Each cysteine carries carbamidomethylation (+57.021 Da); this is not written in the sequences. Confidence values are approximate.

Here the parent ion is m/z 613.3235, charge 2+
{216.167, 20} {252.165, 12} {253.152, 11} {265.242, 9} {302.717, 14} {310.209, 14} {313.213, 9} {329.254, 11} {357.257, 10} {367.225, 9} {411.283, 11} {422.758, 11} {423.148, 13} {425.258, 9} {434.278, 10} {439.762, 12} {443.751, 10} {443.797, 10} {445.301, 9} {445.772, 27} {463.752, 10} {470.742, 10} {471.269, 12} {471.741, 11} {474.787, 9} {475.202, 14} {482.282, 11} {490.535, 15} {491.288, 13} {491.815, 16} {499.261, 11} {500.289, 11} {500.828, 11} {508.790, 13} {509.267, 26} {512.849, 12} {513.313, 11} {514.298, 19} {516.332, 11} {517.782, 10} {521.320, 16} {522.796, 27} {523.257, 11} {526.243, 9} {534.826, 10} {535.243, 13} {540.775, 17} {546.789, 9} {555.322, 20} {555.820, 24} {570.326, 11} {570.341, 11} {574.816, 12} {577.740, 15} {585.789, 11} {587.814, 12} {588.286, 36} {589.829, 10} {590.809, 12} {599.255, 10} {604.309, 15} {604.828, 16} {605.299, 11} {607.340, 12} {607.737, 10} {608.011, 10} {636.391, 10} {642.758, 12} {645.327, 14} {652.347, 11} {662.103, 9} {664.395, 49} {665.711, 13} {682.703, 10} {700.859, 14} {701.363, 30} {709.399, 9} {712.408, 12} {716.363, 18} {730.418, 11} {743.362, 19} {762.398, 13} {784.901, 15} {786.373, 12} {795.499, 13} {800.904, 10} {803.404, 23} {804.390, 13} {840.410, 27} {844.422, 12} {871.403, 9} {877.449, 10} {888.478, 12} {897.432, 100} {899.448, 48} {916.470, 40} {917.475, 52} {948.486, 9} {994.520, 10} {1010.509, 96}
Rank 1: SKIGSTDNIKY
Assignment confidence: 99%
Modifications: none
Calculated monoisotopic mass: 1224.6350 Da
Precursor mass error: -2.1 ppm
Backbone bonds with an ion: 7 of 10
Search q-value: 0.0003
From protein: Microtubule-associated protein 2 (MAP2, P11137)
Measured neutral mass: 1224.632 Da
Order not shown by the fragments: S1-K2, S5-T6, D7-N8
Identified fragments: 652.347 = y5, 840.410 = y7 +ST, 897.432 = y8 +G, 1010.509 = y9 +I, 803.404 = b8, 916.470 = b9 +I, 522.796 = b10(2+) +K, 786.373 = b8-NH3, 899.448 = b9-NH3, 888.478 = a9, 604.309 = prec-H2O(2+), 604.828 = prec-NH3(2+)

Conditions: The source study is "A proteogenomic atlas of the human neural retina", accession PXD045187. Sample from Homo sapiens. The sample: material: neural retina; clinical group: healthy (no visual impairment). For digestion, chymotrypsin was used. What were the spectra measured on? timsTOF Pro 2.